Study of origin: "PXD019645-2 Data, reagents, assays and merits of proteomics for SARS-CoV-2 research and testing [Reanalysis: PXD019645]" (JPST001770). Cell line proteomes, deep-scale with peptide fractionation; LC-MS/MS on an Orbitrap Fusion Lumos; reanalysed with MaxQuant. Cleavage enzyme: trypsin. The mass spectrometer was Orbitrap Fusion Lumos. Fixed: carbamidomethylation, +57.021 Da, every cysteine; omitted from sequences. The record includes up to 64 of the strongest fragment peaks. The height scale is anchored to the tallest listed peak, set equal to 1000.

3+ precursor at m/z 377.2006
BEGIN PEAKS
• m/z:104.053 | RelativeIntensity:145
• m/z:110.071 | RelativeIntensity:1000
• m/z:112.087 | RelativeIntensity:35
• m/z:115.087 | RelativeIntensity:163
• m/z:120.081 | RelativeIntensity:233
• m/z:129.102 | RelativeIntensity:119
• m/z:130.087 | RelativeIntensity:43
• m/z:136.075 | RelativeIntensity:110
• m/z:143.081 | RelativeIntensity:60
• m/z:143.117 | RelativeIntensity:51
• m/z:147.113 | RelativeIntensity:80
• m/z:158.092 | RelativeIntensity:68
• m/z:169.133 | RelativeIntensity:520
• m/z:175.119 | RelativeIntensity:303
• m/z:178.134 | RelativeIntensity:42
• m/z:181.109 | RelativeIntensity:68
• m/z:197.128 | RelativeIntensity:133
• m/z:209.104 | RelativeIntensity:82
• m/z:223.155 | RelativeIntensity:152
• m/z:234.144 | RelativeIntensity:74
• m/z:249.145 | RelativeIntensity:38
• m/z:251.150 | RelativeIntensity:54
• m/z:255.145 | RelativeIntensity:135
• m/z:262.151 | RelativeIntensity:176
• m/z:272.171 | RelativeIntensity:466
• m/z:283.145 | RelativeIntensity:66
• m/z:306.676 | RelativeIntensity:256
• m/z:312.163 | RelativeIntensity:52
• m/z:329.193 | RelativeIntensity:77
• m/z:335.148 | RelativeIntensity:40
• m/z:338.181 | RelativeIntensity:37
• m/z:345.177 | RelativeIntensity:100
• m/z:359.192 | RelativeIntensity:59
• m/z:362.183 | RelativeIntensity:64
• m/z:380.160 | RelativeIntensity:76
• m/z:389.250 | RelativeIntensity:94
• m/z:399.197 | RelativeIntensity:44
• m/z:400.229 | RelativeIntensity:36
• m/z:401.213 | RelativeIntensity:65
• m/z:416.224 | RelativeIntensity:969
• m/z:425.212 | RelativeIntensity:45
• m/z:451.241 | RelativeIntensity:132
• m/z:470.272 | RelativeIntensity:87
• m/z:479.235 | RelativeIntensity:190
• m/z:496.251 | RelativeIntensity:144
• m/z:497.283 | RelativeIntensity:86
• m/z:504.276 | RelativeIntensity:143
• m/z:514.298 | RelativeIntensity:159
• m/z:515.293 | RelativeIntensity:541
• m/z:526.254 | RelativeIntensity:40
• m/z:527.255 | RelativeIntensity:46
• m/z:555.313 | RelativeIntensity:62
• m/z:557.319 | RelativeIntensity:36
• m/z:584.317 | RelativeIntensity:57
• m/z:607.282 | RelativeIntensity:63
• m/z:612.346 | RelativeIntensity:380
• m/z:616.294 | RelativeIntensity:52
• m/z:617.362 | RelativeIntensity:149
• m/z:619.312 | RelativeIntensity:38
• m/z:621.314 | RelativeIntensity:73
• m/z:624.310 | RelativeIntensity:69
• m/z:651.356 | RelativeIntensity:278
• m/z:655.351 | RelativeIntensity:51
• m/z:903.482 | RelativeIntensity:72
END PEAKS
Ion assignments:
m/z 110.071: imm. H
m/z 112.087: imm. R-NH3
m/z 158.092: y1-NH3
m/z 175.119: y1
m/z 181.109: a2
m/z 209.104: b2
m/z 255.145: y2-NH3
m/z 272.171: y2
m/z 401.213: y3
m/z 451.241: a6
m/z 479.235: b6
m/z 514.298: y4
m/z 616.294: b7
m/z 651.356: y5
m/z 903.482: y9-H2O
Putative peptide: HAGGGVHIEPR
Estimated confidence: 99%
Modified residues: none; Molecular formula: C48H76N18O14; Matched intensity: 33%; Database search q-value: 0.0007